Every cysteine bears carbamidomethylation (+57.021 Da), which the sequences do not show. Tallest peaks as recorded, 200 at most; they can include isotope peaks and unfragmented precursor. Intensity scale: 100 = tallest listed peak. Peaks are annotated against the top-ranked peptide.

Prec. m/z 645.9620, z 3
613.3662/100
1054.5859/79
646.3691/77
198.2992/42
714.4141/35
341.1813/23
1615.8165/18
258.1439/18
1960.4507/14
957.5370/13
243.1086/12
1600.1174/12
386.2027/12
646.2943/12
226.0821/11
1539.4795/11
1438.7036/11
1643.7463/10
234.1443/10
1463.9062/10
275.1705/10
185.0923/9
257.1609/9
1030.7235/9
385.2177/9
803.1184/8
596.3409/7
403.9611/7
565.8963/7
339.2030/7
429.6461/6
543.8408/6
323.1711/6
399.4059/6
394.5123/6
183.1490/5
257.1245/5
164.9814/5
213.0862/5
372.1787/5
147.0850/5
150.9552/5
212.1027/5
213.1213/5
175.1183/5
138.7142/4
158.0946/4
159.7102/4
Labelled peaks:
| m/z | ion |
|---|---|
| 275.1705 | y2 |
| 613.3662 | y5 |
| 714.4141 | y6 |
| 957.5370 | y8 |
| 1054.5859 | y9 |
| 243.1086 | b2 |
| 257.1609 | y2-H2O |
| 258.1439 | y2-NH3 |
| 385.2177 | y3-H2O |
| 386.2027 | y3-NH3 |
| 596.3409 | y5-NH3 |
| 226.0821 | b2-NH3 |
| 185.0923 | int(PD-CO) |
| 213.0862 | int(PD) |
| 257.1245 | int(QQ) |
| 339.2030 | int(PLQ) |
| 341.1813 | int(PDK) |
Possible sequences:
  NQM[Oxidation]M[Oxidation]DTEPDKTPLQQK: 90%
Mods: oxidation on M3 and oxidation on M4
Molecular formula: C78H130N22O31S2
Theoretical neutral mass: 1934.8714 Da
Mass error: -3.7 ppm
Bond coverage: 6 of 15
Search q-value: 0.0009
Measured neutral mass: 1934.864 Da
Residues the ladder does not order: N1-Q2, M3-E7, D9-K10, P12-Q14, Q15-K16

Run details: Material from Schistosoma mansoni was analysed. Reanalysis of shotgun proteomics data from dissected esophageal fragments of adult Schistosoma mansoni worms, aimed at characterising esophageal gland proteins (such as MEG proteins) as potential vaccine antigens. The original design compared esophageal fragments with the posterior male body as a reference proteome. Sample details: material: esophageal fragment of adult worm; time: adult, 45 days after mouse infection. Proteolysis: trypsin. Source instrument: Q Exactive HF.